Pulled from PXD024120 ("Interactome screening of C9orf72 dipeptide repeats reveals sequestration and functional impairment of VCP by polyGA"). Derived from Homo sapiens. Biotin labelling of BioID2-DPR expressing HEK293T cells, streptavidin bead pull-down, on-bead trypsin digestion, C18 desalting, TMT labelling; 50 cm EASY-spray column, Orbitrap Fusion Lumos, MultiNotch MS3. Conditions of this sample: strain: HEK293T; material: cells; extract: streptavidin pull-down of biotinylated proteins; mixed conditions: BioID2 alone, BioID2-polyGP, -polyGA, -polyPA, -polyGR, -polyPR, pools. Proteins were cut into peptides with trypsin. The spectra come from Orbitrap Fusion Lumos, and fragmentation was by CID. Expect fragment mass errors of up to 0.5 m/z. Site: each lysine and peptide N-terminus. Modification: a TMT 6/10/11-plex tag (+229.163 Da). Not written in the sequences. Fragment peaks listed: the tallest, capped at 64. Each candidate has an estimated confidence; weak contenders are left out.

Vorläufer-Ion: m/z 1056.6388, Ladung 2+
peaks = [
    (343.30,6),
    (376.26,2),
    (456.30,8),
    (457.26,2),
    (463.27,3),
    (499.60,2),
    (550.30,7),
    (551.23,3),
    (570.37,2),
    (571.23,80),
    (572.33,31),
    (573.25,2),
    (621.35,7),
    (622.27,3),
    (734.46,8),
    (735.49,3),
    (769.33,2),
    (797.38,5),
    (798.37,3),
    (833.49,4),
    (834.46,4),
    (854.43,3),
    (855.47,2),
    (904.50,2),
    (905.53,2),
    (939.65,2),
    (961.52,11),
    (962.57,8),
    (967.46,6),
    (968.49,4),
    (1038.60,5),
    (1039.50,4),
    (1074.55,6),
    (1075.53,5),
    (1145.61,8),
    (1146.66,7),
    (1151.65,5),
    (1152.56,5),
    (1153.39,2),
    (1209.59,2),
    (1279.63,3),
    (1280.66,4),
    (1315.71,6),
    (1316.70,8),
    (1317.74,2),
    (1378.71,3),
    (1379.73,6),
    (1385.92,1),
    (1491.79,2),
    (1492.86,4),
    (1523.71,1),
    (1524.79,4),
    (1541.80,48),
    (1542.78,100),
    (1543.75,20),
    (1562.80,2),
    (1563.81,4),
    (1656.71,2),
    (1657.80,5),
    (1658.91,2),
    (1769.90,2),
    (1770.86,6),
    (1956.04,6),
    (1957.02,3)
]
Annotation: 376.26 -> y1 +K | 463.27 -> y2 +S | 550.30 -> y3 +S | 621.35 -> y4 +A | 734.46 -> y5 +I | 833.49 -> y6 +V | 904.50 -> y7 +A | 961.52 -> y8 +G | 1074.55 -> y9 +L | 1145.61 -> y10 +A | 1315.71 -> y12 +GL | 1541.80 -> y14 +PE | 343.30 -> b1 +I | 456.30 -> b2 +L | 571.23 -> b3 +D | 797.38 -> b5 +PE | 854.43 -> b6 +G | 967.46 -> b7 +L | 1038.60 -> b8 +A | 1151.65 -> b9 +L | 1279.63 -> b11 +GA | 1378.71 -> b12 +V | 1491.79 -> b13 +I | 1562.80 -> b14 +A | 1524.79 -> y14-NH3 | 939.65 -> a7 | 457.26 -> b2 M+1 | 551.23 -> y3 M+1 | 572.33 -> b3 M+1 | 622.27 -> y4 M+1 | 735.49 -> y5 M+1 | 798.37 -> b5 M+1 | 962.57 -> y8 M+1 | 968.49 -> b7 M+1 | 1039.50 -> b8 M+1 | 1075.53 -> y9 M+1
Interpretation: ILDPEGLALGAVIASSK
Conf.: confident, 99%
Modifications: only the fixed ones | Explained intensity: 60% | Bonds covered: 15 of 16